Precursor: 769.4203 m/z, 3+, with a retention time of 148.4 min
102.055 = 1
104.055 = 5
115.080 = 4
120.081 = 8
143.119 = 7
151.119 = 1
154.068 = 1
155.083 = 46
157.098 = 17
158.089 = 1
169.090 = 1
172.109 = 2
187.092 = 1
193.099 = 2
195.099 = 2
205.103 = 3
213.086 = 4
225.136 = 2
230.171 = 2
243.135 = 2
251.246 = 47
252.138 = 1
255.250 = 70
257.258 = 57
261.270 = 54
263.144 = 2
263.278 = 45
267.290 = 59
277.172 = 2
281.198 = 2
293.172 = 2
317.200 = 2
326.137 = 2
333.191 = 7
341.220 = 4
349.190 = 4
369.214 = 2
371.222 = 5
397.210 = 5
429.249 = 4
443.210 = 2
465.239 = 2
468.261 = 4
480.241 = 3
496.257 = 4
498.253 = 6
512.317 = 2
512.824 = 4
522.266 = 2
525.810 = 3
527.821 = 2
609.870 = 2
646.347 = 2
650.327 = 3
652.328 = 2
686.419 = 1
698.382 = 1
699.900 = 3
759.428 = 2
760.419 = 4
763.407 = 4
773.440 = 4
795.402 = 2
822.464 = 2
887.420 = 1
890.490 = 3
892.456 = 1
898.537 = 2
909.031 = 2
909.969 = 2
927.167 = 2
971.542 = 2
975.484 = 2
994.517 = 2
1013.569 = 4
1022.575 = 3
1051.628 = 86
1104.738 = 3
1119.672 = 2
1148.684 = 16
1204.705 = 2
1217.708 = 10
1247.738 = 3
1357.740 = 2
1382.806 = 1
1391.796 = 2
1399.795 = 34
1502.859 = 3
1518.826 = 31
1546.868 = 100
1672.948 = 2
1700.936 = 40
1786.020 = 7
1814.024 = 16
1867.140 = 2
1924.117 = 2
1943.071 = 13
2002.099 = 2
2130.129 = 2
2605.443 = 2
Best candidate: (+304.21)-C(+57.02)GPK(+304.21)PPPGFPGLETML [0.99]
Monoisotopic mass: 2305.2460 Da
Share of listed intensity explained: 37%
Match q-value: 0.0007
Neutral mass: 2305.239 Da
Specificity: one end was not made by the enzyme
Residues the ladder does not order: P3-K4, P6-G8, M15-L16
Fragment annotation: y2+ 263.144, b1+ 465.239, b2+ 522.266, b4+ 1051.628, b5+ 1148.684, b8+ 1399.795, b9+ 1546.868, b10++ 822.464, b11+ 1700.936, b12+ 1814.024, b13+ 1943.071, b14++ 1022.575, b14-H2O++ 1013.569, a11+ 1672.948, a12+ 1786.020, precursor-H2O+++ 763.407, int PGLE 397.210, int PPPGF 496.257, int PGLET 498.253, imm E 102.055, imm M 104.055, imm F 120.081

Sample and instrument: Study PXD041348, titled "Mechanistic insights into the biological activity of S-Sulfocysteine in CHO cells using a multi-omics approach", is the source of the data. The sample derives from Cricetulus griseus. Experimental condition: run type: fraction series; strain: CHO-K1 GS; material: cells; extract: tryptic peptides, high pH reversed-phase fraction; fraction: fraction 4. Enzyme used for proteolysis: trypsin. MS/MS acquired on timsTOF Pro.